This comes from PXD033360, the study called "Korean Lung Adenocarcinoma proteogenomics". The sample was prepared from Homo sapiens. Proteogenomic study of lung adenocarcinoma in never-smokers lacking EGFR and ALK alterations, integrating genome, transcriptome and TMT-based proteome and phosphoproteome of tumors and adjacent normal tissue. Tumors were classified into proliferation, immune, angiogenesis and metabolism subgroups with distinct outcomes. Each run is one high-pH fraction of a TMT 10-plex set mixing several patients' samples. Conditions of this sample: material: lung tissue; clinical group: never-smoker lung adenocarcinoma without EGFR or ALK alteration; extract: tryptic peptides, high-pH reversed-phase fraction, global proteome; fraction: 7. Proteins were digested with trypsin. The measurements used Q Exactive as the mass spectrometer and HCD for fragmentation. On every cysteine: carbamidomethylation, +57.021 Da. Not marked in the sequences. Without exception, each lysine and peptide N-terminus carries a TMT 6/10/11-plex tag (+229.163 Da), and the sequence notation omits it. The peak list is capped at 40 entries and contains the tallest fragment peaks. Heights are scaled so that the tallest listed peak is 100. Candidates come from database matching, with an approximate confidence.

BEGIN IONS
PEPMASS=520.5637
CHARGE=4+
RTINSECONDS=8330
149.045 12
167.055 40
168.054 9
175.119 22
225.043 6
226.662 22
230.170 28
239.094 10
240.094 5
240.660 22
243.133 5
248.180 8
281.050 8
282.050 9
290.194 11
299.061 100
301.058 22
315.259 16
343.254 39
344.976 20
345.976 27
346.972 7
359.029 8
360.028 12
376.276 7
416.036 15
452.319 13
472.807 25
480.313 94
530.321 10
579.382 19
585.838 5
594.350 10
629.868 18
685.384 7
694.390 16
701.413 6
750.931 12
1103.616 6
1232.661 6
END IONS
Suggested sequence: IHVLEAQDLIAKDR 0.99
PTMs: only the fixed ones; Elemental formula: C87[13C]8H161N23[15N]2O26; Precursor mass error: +0.2 ppm; Explained intensity: 51%; Cleavages seen: 9 of 13; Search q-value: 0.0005; Source protein: Extended synaptotagmin-1 (ESYT1, Q9BSJ8); Precursor neutral mass: 2078.226 Da; Residues the ladder does not order: L9-D13
Peak assignments:
y1	175.12
tag ion	230.17
b2^2	240.66
LE internal	243.13
b3^2	290.19
a1	315.26
b1	343.25
a2	452.32
y6^2	472.81
b2	480.31
y7^2	530.32
b3	579.38
y8-NH3^2	585.84
y8^2	594.35
y9^2	629.87
y10-H2O^2	685.38
y10^2	694.39
y4-NH3	701.41
y11^2	750.93